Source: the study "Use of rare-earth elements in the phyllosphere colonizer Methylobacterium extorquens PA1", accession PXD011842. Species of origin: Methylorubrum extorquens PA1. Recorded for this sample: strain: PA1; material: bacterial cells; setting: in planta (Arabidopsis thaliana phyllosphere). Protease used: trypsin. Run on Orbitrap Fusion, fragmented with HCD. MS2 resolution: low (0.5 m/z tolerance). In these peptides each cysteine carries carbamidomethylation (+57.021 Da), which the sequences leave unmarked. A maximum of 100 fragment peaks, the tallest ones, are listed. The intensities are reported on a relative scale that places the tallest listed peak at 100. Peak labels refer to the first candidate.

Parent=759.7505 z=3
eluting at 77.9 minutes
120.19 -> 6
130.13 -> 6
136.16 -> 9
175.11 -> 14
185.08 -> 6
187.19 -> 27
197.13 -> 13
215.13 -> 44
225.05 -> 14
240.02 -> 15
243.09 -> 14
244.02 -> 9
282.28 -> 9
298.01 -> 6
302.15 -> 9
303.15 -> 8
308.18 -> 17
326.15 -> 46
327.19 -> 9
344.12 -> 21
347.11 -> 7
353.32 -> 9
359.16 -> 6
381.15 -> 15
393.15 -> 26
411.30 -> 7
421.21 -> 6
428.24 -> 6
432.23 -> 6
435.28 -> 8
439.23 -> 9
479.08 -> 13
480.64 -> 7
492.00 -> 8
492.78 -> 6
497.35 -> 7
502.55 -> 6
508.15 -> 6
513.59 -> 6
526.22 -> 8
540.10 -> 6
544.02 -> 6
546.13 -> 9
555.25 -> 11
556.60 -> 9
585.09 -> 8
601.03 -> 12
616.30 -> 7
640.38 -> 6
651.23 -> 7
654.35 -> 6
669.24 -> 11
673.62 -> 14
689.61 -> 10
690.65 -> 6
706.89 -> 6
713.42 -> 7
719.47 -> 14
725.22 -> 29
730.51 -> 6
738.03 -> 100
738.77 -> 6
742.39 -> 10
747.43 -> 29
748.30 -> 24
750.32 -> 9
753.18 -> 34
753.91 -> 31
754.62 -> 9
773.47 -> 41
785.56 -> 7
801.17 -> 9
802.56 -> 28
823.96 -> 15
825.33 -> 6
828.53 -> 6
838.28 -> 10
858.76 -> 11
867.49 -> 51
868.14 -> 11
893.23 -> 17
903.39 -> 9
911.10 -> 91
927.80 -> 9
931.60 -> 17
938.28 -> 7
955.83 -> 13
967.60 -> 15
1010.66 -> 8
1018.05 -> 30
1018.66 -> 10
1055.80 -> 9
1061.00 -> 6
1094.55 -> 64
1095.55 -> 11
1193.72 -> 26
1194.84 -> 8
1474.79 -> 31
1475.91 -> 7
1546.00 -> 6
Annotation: 738.03 y13^2+; 911.10 y17^2+; 1094.55 y9; 867.49 y16^2+; 326.15 b3-H2O; 215.13 a2; 773.47 y14^2+; 1474.79 y13; 753.91 p-H2O^3+; 1018.05 y19^2+; 802.56 y7; 1193.72 y10; 344.12 b3; 931.60 y8 or b18^2+; 823.96 y15^2+; 967.60 y18^2+; 175.11 y1; 243.09 b2; 225.05 b2-H2O; 1095.55 y9 13C; 689.61 y12^2+; 439.23 b4-H2O; 136.16 imm(Y); 1194.84 y10 13C; 526.22 b5-H2O; 616.30 y5; 1546.00 y14
Peptide matches:
  ELTLSSTAPALVYEEGSLIKR, very strong, 99%
Molecular formula: C101H169N25O34
Precursor mass error: +1.4 ppm
Matched intensity: 51%
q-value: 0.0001
Species: Methylorubrum extorquens
Observed mass: 2276.230 Da
Residues the ladder does not order: E1-L2, A10-L11, Y13-E14, E15-G16, S17-K20